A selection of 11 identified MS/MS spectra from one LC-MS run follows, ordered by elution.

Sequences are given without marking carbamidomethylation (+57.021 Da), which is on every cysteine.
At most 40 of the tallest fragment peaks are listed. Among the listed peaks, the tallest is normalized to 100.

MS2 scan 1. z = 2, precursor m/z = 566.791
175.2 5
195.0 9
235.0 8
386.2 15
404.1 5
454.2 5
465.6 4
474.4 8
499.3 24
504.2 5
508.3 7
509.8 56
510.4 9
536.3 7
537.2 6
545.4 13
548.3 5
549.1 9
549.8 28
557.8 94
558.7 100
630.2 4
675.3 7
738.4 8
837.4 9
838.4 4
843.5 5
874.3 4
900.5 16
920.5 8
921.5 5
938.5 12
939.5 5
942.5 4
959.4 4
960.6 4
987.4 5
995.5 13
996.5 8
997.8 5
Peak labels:
| m/z | ion |
|---|---|
| 175.2 | y1 +R |
| 508.3 | y4 +SFV |
| 738.4 | y6 +TE |
| 837.4 | y7 +V |
| 938.5 | y8 +T |
| 995.5 | y9 +G |
| 195.0 | b2 +HG |
| 404.1 | y3-NH3 |
| 920.5 | y8-H2O |
| 557.8 | p-H2O^2 |
| 558.7 | p-NH3^2 |
| 838.4 | y7 iso1 |
| 939.5 | y8 iso1 |
| 996.5 | y9 iso1 |
Rank 1: HGTVTESFVR [firm]
Explained intensity: 52%
Cleavages seen: 6 of 9
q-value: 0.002
From protein: Glycerophosphoryl diester phosphodiesterase (HNR31_000144, A0A7V9Z3I4)
Protein positions: 186-195
Cleavage: one end was not made by the enzyme

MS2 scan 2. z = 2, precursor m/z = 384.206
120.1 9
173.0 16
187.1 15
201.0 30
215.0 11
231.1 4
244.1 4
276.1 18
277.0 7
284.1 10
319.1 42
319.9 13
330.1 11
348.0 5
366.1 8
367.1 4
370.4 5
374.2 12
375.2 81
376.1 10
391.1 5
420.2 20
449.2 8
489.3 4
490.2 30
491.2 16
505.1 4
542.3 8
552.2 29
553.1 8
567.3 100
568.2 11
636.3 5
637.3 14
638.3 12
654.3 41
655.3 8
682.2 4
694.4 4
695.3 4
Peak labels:
| m/z | ion |
|---|---|
| 319.1 | y3 +GSR |
| 420.2 | y4 +T |
| 567.3 | y5 +F |
| 284.1 | y5^2 |
| 654.3 | y6 +S |
| 201.0 | b2 +IS |
| 449.2 | b4 +FT |
| 244.1 | y2-H2O |
| 636.3 | y6-H2O |
| 637.3 | y6-NH3 |
| 330.1 | b3-H2O |
| 173.0 | a2 |
| 375.2 | p-H2O^2 |
| 120.1 | F immonium |
| 568.2 | y5 iso1 |
| 655.3 | y6 iso1 |
Rank 1: ISFTGSR [firm]
Explained intensity: 63%
Cleavages seen: 4 of 6
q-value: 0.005
From protein: 1-pyrroline-5-carboxylate dehydrogenase (rocA, A0A7V9ZA40)
Protein positions: 254-260
Cleavage: one end was not made by the enzyme

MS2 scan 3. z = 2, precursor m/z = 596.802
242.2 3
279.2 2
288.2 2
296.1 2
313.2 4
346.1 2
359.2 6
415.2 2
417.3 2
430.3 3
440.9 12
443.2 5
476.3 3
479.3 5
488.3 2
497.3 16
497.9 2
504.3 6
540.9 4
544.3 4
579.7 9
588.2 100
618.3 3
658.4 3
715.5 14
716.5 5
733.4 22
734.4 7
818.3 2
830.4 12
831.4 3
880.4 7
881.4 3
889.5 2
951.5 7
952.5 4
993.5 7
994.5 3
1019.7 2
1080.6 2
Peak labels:
| m/z | ion |
|---|---|
| 417.3 | y4 |
| 504.3 | y5 +S |
| 618.3 | y6 +N |
| 733.4 | y7 +N[+0.9840] |
| 880.4 | y8 +F |
| 440.9 | y8^2 |
| 951.5 | y9 +A |
| 476.3 | y9^2 |
| 242.2 | b2 +QL |
| 313.2 | b3 +A |
| 715.5 | y7-H2O |
| 443.2 | b4-NH3 |
| 588.2 | p-H2O^2 |
| 716.5 | y7-H2O iso1 |
| 734.4 | y7 iso1 |
| 881.4 | y8 iso1 |
| 952.5 | y9 iso1 |
Rank 1: QLAFN[+0.9840]NSQAAK [good]; QLAFNN[+0.9840]SQAAK [speculative]
Explained intensity: 69%
Cleavages seen: 6 of 10
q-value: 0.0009
From protein: Flagellin (HNR31_001396, A0A7W0BXJ9)
Protein positions: 15-25

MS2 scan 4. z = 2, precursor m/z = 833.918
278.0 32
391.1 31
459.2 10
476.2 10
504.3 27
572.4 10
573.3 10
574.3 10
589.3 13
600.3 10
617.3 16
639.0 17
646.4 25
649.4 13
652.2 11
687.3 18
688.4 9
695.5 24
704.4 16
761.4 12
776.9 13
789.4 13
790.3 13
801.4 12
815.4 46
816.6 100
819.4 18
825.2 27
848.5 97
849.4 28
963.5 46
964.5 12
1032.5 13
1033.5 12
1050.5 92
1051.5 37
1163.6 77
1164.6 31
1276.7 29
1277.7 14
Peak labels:
| m/z | ion |
|---|---|
| 646.4 | y5 |
| 761.4 | y6 +D |
| 848.5 | y7 +S |
| 963.5 | y8 +N[+0.9840] |
| 1050.5 | y9 +S |
| 1163.6 | y10 +L |
| 1276.7 | y11 +I |
| 639.0 | y11^2 |
| 695.5 | y12^2 +I |
| 278.0 | b2 +YN |
| 391.1 | b3 +I |
| 504.3 | b4 +I |
| 617.3 | b5 +L |
| 704.4 | b6 +S |
| 819.4 | b7 +N[+0.9840] |
| 1032.5 | y9-H2O |
| 600.3 | b5-NH3 |
| 687.3 | b6-NH3 |
| 801.4 | b7-H2O |
| 476.2 | a4 |
| 825.2 | p-H2O^2 |
| 688.4 | b6-NH3 iso1 |
| 849.4 | y7 iso1 |
| 964.5 | y8 iso1 |
| 1051.5 | y9 iso1 |
| 1164.6 | y10 iso1 |
| 1277.7 | y11 iso1 |
Rank 1: YNIILSN[+0.9840]SDQNKEK [firm]
Explained intensity: 74%
Cleavages seen: 8 of 13
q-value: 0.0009
From protein: Catabolite control protein A (HNR31_000587, A0A7W0BXQ5)
Protein positions: 91-104

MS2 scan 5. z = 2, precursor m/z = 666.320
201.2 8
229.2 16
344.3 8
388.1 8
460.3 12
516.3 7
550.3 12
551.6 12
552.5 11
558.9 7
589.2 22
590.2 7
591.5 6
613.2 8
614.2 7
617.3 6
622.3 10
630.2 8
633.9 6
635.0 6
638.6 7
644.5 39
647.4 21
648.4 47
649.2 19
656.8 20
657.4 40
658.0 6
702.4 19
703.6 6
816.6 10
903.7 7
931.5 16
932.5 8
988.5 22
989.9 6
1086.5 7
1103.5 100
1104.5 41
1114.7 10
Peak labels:
| m/z | ion |
|---|---|
| 460.3 | y4 |
| 589.2 | y5 +E |
| 702.4 | y6 +I |
| 816.6 | y7 +N |
| 931.5 | y8 +N[+0.9840] |
| 988.5 | y9 +G |
| 1103.5 | y10 +D |
| 229.2 | b2 +VE |
| 344.3 | b3 +D |
| 516.3 | b5 +GN[+0.9840] |
| 630.2 | b6 +N |
| 1114.7 | b10 |
| 613.2 | b6-NH3 |
| 657.4 | p-H2O^2 |
| 590.2 | y5 iso1 |
| 703.6 | y6 iso1 |
| 932.5 | y8 iso1 |
| 1104.5 | y10 iso1 |
Rank 1: VEDGN[+0.9840]NIEEIAK [good]; VEDGNN[+0.9840]IEEIAK [speculative]
Explained intensity: 56%
Cleavages seen: 8 of 11
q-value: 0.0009
From protein: Transketolase (HNR31_003258, A0A7V9Z9A5)
Protein positions: 217-228

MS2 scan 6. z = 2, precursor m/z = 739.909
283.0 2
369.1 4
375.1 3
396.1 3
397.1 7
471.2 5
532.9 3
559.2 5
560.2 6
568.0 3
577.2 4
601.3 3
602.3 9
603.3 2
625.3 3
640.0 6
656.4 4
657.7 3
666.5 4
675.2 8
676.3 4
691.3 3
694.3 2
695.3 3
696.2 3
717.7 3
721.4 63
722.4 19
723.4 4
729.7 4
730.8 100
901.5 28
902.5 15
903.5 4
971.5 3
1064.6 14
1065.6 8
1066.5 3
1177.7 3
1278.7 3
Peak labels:
| m/z | ion |
|---|---|
| 375.1 | y3 +PMK |
| 691.3 | y6 +TSK |
| 901.5 | y8 +PI |
| 1064.6 | y9 +Y |
| 532.9 | y9^2 |
| 1177.7 | y10 +I |
| 1278.7 | y11 +T |
| 640.0 | y11^2 |
| 577.2 | b5 |
| 283.0 | b3-H2O |
| 396.1 | b4-H2O |
| 397.1 | b4-NH3 |
| 559.2 | b5-H2O |
| 560.2 | b5-NH3 |
| 656.4 | b6-H2O |
| 730.8 | p-H2O^2 |
| 902.5 | y8 iso1 |
| 1065.6 | y9 iso1 |
Rank 1: QATIYPITSKPMK selected as M+1 [firm]
Explained intensity: 58%
Cleavages seen: 6 of 12
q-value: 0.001
From protein: Imidazolonepropionase-like amidohydrolase (HNR31_003324, A0A7W0C0Y3)
Protein positions: 8-20

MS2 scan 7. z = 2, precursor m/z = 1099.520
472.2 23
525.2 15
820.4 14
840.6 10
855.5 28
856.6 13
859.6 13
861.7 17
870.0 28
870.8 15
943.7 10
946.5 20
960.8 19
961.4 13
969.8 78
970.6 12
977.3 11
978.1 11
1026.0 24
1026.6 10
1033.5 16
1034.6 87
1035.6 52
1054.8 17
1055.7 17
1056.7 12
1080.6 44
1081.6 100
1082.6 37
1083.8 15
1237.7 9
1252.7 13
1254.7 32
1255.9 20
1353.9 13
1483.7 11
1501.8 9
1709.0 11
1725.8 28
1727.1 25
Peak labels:
| m/z | ion |
|---|---|
| 472.2 | y4 |
| 859.6 | y7 +YSH |
| 946.5 | y8 +S |
| 1254.7 | y11 +GNH |
| 1353.9 | y12 +V |
| 870.0 | y16^2 |
| 977.3 | y18^2 +VD |
| 1033.5 | y19^2 +I |
| 943.7 | b9 |
| 1501.8 | b14 |
| 1725.8 | b16 +SH |
| 969.8 | b18^2 +PD |
| 1026.0 | b19^2 +L |
| 1483.7 | b14-H2O |
| 1255.9 | y11 iso1 |
Rank 1: MIVDAGQEVGNHSYSHPDLK selected as M+1 [firm]
Explained intensity: 35%
Cleavages seen: 11 of 19
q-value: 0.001
From protein: Putative sporulation protein (Polysaccharide deacetylase family) (HNR31_000713, A0A7V9Z4S0)
Protein positions: 177-196

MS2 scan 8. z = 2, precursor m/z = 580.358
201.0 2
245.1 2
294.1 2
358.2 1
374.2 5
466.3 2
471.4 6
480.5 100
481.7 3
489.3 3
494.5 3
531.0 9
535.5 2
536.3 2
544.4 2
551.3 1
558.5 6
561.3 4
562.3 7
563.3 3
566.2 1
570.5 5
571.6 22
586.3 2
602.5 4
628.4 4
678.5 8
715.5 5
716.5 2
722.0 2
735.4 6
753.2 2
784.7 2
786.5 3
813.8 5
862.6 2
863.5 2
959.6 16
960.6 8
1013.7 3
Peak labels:
| m/z | ion |
|---|---|
| 374.2 | y3 +KVK |
| 489.3 | y4 +D |
| 602.5 | y5 +L |
| 715.5 | y6 +L |
| 959.6 | y8 +PF |
| 480.5 | y8^2 |
| 531.0 | y9^2 +T |
| 558.5 | b5 |
| 786.5 | b7 +LD |
| 1013.7 | b9 +KV |
| 571.6 | p-H2O^2 |
| 716.5 | y6 iso1 |
| 960.6 | y8 iso1 |
Rank 1: VTPFLLDKVK [firm]
Explained intensity: 69%
Cleavages seen: 7 of 9
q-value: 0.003
From protein: Pseudouridine-5'-phosphate glycosidase (psuG, A0A7W0BZ63)
Protein positions: 264-273
Cleavage: one end was not made by the enzyme

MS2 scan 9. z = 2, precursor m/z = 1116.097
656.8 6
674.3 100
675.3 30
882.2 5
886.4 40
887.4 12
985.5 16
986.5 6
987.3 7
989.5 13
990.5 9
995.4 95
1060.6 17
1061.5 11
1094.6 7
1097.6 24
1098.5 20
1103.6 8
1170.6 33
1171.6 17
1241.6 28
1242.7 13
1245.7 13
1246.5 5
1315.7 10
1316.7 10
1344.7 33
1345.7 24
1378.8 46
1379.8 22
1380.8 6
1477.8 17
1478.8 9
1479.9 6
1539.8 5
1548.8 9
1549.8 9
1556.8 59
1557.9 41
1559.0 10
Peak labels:
| m/z | ion |
|---|---|
| 674.3 | y6 |
| 886.4 | y8 +PD |
| 985.5 | y9 +V |
| 1170.6 | y11 +GQ |
| 1241.6 | y12 +A |
| 1378.8 | y13 +H |
| 1477.8 | y14 +V |
| 1548.8 | y15 +A |
| 882.2 | y17^2 +TL |
| 995.4 | y19^2 +PE |
| 989.5 | b9 |
| 1060.6 | b10 +A |
| 1245.7 | b12 +GQ |
| 1344.7 | b13 +V |
| 1556.8 | b15 +PD |
| 1539.8 | b15-NH3 |
| 1316.7 | a13 |
| 675.3 | y6 iso1 |
| 887.4 | y8 iso1 |
| 986.5 | y9 iso1 |
| 990.5 | b9 iso1 |
| 1061.5 | b10 iso1 |
| 1171.6 | y11 iso1 |
| 1242.7 | y12 iso1 |
| 1246.5 | b12 iso1 |
| 1345.7 | b13 iso1 |
| 1379.8 | y13 iso1 |
| 1478.8 | y14 iso1 |
| 1549.8 | y15 iso1 |
| 1557.9 | b15 iso1 |
Rank 1: LQPETLAVHAGQVPDPTTLSR selected as M+1 [firm]
Explained intensity: 88%
Cleavages seen: 10 of 20
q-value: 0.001
From protein: O-succinylhomoserine sulfhydrylase (HNR31_001906, A0A7V9Z6W7)
Protein positions: 7-27

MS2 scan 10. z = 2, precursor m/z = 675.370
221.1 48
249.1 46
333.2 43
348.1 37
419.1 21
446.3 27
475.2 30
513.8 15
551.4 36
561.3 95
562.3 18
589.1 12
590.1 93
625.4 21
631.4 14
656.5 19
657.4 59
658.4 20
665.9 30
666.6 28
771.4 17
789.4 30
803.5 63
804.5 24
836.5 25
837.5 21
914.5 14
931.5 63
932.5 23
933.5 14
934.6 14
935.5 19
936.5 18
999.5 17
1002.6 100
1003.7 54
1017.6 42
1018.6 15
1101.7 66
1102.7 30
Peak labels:
| m/z | ion |
|---|---|
| 333.2 | y3 +SVK |
| 446.3 | y4 +L |
| 561.3 | y5 +N[+0.9840] |
| 803.5 | y7 +EL |
| 931.5 | y8 +Q |
| 1002.6 | y9 +A |
| 1101.7 | y10 +V |
| 551.4 | y10^2 |
| 249.1 | b2 +TF |
| 348.1 | b3 +V |
| 419.1 | b4 +A |
| 789.4 | b7 +QEL |
| 1017.6 | b9 +N[+0.9840]L |
| 656.5 | y6-H2O |
| 914.5 | y8-NH3 |
| 771.4 | b7-H2O |
| 999.5 | b9-H2O |
| 221.1 | a2 |
| 666.6 | p-H2O^2 |
| 562.3 | y5 iso1 |
| 804.5 | y7 iso1 |
| 932.5 | y8 iso1 |
| 1003.7 | y9 iso1 |
| 1018.6 | b9 iso1 |
| 1102.7 | y10 iso1 |
Rank 1: TFVAQELN[+0.9840]LSVK [firm]
Explained intensity: 71%
Cleavages seen: 7 of 11
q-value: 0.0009
From protein: Malate dehydrogenase (mdh, A0A7V9Z487)
Protein positions: 159-170

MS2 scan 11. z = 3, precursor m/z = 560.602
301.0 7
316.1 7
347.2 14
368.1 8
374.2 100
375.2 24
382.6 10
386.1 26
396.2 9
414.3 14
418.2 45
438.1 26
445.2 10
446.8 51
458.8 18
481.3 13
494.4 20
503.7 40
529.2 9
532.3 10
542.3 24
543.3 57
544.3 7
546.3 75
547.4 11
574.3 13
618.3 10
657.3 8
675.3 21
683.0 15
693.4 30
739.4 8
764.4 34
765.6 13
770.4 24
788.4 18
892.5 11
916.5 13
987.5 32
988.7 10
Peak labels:
| m/z | ion |
|---|---|
| 418.2 | y4 |
| 546.3 | y5 +Q |
| 693.4 | y6 +F |
| 347.2 | y6^2 |
| 764.4 | y7 +A |
| 382.6 | y7^2 |
| 892.5 | y8 +Q |
| 446.8 | y8^2 |
| 503.7 | y9^2 +I |
| 618.3 | y11^2 +ET |
| 683.0 | y12^2 +E |
| 739.4 | y13^2 +I |
| 316.1 | b3 +SDI |
| 445.2 | b4 +E |
| 574.3 | b5 +E |
| 675.3 | b6 +T |
| 788.4 | b7 +I |
| 916.5 | b8 +Q |
| 458.8 | b8^2 |
| 987.5 | b9 +A |
| 494.4 | b9^2 |
| 529.2 | y5-NH3 |
| 657.3 | b6-H2O |
| 770.4 | b7-H2O |
| 547.4 | y5 iso1 |
| 765.6 | y7 iso1 |
| 988.7 | b9 iso1 |
Rank 1: SDIEETIQAFQN[+0.9840]GAR [good]
Explained intensity: 64%
Cleavages seen: 10 of 14
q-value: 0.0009
From protein: NADPH dehydrogenase (namA, A0A7V9Z3K7)
Protein positions: 137-151

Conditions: Organism(s): Thermaerobacillus caldiproteolyticus. Conditions of this sample: strain: 1A02591; material: culture supernatant (secretome); medium: casein medium (0.3% casein, 0.2% yeast extract, artificial seawater, pH 7.5); time: 12 h growth at 55°C; extract: TCA/acetone precipitated proteins, trypsin digest; genome: JAEILW000000000. Proteins were cut into peptides with trypsin. Fragmentation by CID; spectra measured on LTQ Orbitrap Elite. Expect fragment mass errors of up to 0.5 m/z.